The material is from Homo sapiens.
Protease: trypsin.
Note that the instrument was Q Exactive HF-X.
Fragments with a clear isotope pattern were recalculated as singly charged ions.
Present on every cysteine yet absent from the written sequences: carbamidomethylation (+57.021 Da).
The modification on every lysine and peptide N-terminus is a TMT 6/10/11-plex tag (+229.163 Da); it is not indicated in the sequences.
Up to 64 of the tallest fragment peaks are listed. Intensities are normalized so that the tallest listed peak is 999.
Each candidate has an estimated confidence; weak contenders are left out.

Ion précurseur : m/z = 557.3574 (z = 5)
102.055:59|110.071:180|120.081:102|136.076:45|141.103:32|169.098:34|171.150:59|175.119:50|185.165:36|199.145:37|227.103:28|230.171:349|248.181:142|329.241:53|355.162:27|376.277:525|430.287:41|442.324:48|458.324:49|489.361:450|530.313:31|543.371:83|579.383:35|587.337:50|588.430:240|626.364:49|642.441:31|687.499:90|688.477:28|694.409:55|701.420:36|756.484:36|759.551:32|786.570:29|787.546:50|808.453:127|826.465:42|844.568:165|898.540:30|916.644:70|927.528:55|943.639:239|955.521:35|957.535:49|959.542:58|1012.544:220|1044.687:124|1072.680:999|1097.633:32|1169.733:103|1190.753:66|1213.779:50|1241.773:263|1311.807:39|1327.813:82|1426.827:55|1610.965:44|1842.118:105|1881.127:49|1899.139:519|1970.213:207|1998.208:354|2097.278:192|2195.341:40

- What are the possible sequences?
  {"KTVGVEPAADGKGVVVVIK": "firm"}

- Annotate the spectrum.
  * 1072.680 = b6
* 376.277 = y1
* 489.361 = y2
* 230.171 = intact tag
* 588.430 = y3
* 943.639 = b5
* 844.568 = b4
* 1044.687 = a6
* 1169.733 = b7
* 687.499 = y4
* 171.150 = int(VV-CO)
* 102.055 = immonium E
* 1426.827 = b10
* 787.546 = b3
* 587.337 = int(DGKG)
* 2195.341 = b16
* 1311.807 = b9
* 199.145 = int(VV)
* 169.098 = int(PA)
* 141.103 = int(PA-CO)
* 759.551 = a3
* 530.313 = int(DGK)
* 786.570 = y5
* 688.477 = b2
* 227.103 = int(EP)
* 355.162 = int(PAAD)

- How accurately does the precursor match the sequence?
  From the calculated m/z, 557.3573, an error of +0.1 ppm follows.

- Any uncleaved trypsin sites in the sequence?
  2 found, after K1 and K12.

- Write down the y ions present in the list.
  y1, y2, y3, y4 and y5.